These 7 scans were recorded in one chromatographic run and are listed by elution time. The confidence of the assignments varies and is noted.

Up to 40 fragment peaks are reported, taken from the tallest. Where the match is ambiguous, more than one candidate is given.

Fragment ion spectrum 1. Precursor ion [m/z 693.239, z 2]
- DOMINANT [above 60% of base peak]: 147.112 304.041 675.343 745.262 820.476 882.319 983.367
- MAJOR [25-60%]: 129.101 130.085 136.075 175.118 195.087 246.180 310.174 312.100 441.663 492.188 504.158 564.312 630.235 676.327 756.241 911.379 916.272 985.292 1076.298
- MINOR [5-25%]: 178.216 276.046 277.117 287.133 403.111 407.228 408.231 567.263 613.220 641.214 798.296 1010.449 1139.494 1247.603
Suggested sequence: C[+39.9949]C[+57.0215]VTHDC[+57.0215]C[+57.0215]YK
ID confidence: 90%
Modifications: cyclised carbamidomethylation on C1, carbamidomethylation on C2, carbamidomethylation on C7 and carbamidomethylation on C8; Source protein: Phospholipase A2, membrane associated (PLA2G2A, P14555); Protein's organism: Homo sapiens
What each peak is:
y1-H2O	129.101
y1-NH3	130.085
immonium Y	136.075
y1	147.112
a2	276.046
b2	304.041
y2	310.174
b3	403.111
y6 2+	441.663
y7 2+	492.188
b4	504.158
a5	613.220
y4	630.235
b5	641.214
y5	745.262
b6	756.241
y6	882.319
b7	916.272
y7	983.367
b8	1076.298

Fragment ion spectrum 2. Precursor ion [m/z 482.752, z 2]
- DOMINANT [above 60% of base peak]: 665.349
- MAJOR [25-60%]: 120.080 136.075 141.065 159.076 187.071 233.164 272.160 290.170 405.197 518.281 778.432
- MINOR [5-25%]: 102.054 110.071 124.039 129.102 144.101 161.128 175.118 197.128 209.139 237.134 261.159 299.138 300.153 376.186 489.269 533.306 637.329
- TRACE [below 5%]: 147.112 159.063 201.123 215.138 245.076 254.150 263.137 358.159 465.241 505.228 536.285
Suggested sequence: GEIFLDE[+14.0157]K
ID confidence: 85%
Modifications: methylation on E7; Formula: C44H69N9O15; Source protein: Peroxiredoxin-like 2A (PRXL2A, Q9BRX8); Protein's organism: Homo sapiens
What each peak is:
immonium E	102.054
immonium F	120.080
y1-H2O	129.102
y1	147.112
a2	159.076
b2	187.071
internal IF-CO	233.164
internal IF	261.159
a3	272.160
y2	290.170
b3	300.153
internal FLD	376.186
y3	405.197
internal IFLD	489.269
y4	518.281
y5	665.349
y6	778.432

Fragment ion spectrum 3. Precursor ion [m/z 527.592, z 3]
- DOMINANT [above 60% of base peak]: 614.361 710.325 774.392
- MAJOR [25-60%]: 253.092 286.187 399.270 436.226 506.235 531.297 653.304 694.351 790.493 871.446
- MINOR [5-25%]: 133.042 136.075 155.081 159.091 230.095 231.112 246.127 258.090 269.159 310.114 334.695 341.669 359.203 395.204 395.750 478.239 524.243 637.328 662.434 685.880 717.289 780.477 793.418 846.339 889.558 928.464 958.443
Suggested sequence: DHGPVFGPC[+57.0215]SQLPR[+14.0157]
ID confidence: 90%
Modifications: carbamidomethylation on C9 and methylation on R14; Formula: C69H105N21O20S; Source protein: Retinaldehyde-binding protein 1 (RLBP1, P12271); Protein's organism: Homo sapiens
What each peak is:
immonium C(cam)	133.042
internal GP	155.081
internal PC[+57.0215]-CO	230.095
b2	253.092
internal PC[+57.0215]	258.090
y2-NH3	269.159
y2	286.187
b3	310.114
y3	399.270
y7 2+	436.226
a5	478.239
b5	506.235
y5	614.361
b6	653.304
b7	710.325
y6	774.392
y7	871.446
y8	928.464

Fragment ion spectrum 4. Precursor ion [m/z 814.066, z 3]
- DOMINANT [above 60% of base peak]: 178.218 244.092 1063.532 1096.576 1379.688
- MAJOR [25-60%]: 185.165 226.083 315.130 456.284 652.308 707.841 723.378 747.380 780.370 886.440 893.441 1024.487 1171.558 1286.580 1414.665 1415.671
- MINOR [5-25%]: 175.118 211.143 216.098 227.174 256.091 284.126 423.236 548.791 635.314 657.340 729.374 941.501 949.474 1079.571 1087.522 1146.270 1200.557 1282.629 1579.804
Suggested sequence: NEAPPNTHSIPGEPLYNYASIR
ID confidence: 90%
Modifications: none; Formula: C108H162N30O35; Source protein: EGF domain-specific O-linked N-acetylglucosamine transferase (EOGT, Q5NDL2); Protein's organism: Homo sapiens
What each peak is:
y1	175.118
internal IP	211.143
a2	216.098
b2-H2O	226.083
b2	244.092
internal PGE	284.126
b3	315.130
y9 2+	548.791
y6	723.378
y7	886.440
b19-H2O 2+	1024.487
y19 2+	1063.532
y9	1096.576
y11	1282.629
y12	1379.688
y14	1579.804

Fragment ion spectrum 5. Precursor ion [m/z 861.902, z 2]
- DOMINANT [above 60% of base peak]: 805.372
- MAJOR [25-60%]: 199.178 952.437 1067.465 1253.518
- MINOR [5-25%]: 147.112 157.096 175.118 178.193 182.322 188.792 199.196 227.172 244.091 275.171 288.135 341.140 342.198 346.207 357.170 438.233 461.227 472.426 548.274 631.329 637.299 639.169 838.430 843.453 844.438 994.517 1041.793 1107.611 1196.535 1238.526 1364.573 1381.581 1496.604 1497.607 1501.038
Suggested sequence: ILDQGEDFPASE[+14.0157]MTR
ID confidence: 80%
What each peak is:
y1	175.118
a2	199.178
b2	227.172
internal DQ	244.091
b3	342.198
internal LDQ	357.170
y5	637.299
y7	805.372
y8	952.437
y9	1067.465
y10	1196.535
y11	1253.518
y12-NH3	1364.573
y12	1381.581
y13	1496.604
y13 isotope	1497.607

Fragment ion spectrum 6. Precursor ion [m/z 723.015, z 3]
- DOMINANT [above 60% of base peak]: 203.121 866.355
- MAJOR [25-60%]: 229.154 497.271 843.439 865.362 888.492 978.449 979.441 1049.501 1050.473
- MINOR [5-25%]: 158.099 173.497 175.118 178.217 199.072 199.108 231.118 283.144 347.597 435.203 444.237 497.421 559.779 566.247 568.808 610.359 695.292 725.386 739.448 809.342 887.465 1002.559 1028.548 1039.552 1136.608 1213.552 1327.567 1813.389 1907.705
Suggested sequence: no confident match

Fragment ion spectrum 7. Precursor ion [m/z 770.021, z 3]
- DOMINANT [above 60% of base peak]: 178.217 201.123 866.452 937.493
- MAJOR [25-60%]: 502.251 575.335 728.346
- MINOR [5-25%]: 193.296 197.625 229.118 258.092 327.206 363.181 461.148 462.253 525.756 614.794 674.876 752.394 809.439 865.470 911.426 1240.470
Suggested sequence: N[+0.9840]GAGC[+57.0215]PC[+57.0215]PQLDSLAGSFLVMGR
ID confidence: 90%
Modifications: deamidation on N1, carbamidomethylation on C5 and carbamidomethylation on C7; Formula: C96H154N28O32S3; Source protein: Secreted frizzled-related protein 5 (SFRP5, Q5T4F7); Protein's organism: Homo sapiens
What each peak is:
internal SL	201.123
internal LD	229.118
internal C[+57.0215]P	258.092
y3	363.181
b5	461.148
y4	462.253
y5	575.335
y7	809.439
y8	866.452
y9	937.493
b12-H2O	1240.470

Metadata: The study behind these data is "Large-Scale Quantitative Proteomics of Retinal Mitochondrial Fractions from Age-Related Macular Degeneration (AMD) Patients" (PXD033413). The sample was taken from Homo sapiens. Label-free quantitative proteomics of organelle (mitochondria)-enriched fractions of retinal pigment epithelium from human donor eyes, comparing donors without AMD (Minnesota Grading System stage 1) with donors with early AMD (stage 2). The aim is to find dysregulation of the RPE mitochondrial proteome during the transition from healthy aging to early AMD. Conditions of this sample: material: retinal pigment epithelium, organelle-enriched fraction; clinical group: no AMD (Minnesota Grading System stage 1). For digestion, trypsin was used. The instrument was Orbitrap Fusion Lumos.